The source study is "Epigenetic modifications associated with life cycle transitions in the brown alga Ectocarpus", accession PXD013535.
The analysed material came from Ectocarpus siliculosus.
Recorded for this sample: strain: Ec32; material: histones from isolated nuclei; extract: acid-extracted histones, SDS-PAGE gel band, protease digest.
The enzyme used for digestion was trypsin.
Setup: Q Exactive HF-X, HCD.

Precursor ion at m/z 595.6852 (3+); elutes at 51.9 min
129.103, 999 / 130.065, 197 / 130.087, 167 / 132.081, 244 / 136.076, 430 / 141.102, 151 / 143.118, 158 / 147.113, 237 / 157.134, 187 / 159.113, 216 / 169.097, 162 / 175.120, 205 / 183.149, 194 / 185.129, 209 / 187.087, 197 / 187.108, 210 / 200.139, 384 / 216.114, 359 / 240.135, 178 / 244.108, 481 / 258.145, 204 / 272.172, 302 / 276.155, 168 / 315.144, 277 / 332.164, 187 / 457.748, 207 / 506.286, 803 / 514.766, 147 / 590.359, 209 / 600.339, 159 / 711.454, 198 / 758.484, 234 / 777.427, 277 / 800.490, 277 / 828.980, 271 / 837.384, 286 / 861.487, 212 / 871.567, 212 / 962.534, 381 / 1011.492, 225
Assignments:
y1: 147.11
y2: 276.16
y6: 758.48
y7: 871.57
y14++: 828.98
b5++: 272.17
b7: 777.43
b8++: 457.75
y1-H2O: 129.10
y1-NH3: 130.09
y2-H2O: 258.15
b2-NH3: 169.10
imm(Y): 136.08
Suggested sequence: KGPFIAYHLLQKIEK, probability 99%
Matched intensity: 36%; Cleavages seen: 7 of 14; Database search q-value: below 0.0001; From protein: Small ribosomal subunit protein uS19c (rps19, D1J748); Position in protein: 7-21; Protein's organism: Ectocarpus siliculosus; Stretches of unproven order: G2-I5, A6-Y7, L10-I13